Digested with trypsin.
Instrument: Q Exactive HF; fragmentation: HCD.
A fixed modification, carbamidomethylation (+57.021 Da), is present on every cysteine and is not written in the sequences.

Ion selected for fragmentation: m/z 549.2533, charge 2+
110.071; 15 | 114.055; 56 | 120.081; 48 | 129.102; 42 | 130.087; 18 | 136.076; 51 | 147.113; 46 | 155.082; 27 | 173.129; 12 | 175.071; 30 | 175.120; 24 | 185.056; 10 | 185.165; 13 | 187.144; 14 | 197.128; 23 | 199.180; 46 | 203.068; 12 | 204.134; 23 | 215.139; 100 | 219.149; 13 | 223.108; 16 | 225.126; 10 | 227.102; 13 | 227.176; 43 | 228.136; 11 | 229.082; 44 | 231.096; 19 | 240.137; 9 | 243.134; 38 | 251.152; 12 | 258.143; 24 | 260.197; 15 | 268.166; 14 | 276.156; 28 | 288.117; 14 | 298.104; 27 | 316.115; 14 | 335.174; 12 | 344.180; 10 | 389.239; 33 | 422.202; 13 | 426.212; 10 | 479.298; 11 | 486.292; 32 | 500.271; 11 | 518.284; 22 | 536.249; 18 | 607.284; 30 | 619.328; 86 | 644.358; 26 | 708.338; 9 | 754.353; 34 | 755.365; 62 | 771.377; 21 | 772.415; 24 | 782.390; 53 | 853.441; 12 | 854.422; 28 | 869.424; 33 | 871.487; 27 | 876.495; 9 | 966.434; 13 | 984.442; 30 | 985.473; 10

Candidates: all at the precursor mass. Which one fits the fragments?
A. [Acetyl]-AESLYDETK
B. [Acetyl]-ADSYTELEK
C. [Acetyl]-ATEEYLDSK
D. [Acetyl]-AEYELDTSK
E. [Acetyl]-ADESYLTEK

B
Totals of matched b and y ions: 3 for A, 11 for B, 4 for C, 3 for D and 6 for E.

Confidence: almost certain, 99%
Fragment annotation: 114.055 [b1] | 129.102 [y1-H2O] | 130.087 [y1-NH3] | 136.076 [imm(Y)] | 147.113 [y1] | 229.082 [b2] | 258.143 [y2-H2O] | 276.156 [y2] | 288.117 [a3] | 298.104 [b3-H2O] | 316.115 [b3] | 344.180 [internal-TEL] | 389.239 [y3] | 426.212 [y7-H2O 2+] | 500.271 [y4-H2O] | 518.284 [y4] | 619.328 [y5] | 782.390 [y6] | 869.424 [y7] | 966.434 [y8-H2O] | 984.442 [y8]
Another precursor seems to contribute: LLVQGTPELK/2 at m/z 549.33, with 227.176 [b2] | 260.197 [y2] | 486.292 [y4] | 644.358 [y6] | 772.415 [y7] | 871.487 [y8]